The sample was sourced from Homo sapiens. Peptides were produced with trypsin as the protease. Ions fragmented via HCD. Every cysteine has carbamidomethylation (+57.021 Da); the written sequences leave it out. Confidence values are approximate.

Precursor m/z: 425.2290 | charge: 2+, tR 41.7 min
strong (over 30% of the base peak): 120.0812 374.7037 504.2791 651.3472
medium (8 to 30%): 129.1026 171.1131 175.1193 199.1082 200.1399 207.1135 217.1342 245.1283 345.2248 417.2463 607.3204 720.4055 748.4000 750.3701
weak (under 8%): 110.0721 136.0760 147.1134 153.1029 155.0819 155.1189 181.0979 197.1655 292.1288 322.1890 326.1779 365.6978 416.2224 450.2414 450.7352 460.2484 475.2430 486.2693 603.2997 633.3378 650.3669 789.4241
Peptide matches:
1) TPFSLQ(deam)R: confident
PTMs: deamidation on Q6
Monoisotopic mass: 848.4392 Da
Precursor mass error: +5.0 ppm
Share of listed intensity explained: 72%
Bonds covered: 5 of 6
Source protein: PR domain zinc finger protein 5 (PRDM5, Q9NQX1)
Location: 415-421
Measured neutral mass: 848.443 Da
Fragment assignments: 651.35 is y5; 374.70 is y6^2; 504.28 is y4; 120.08 is immonium F; 171.11 is a2; 748.40 is y6; 217.13 is internal-PF-CO; 199.11 is b2; 175.12 is y1; 417.25 is y3; 245.13 is internal-PF; 416.22 is prec-H2O^2; 181.10 is b2-H2O; 365.70 is y6-H2O^2; 326.18 is y5^2; 633.34 is y5-H2O; 486.27 is y4-H2O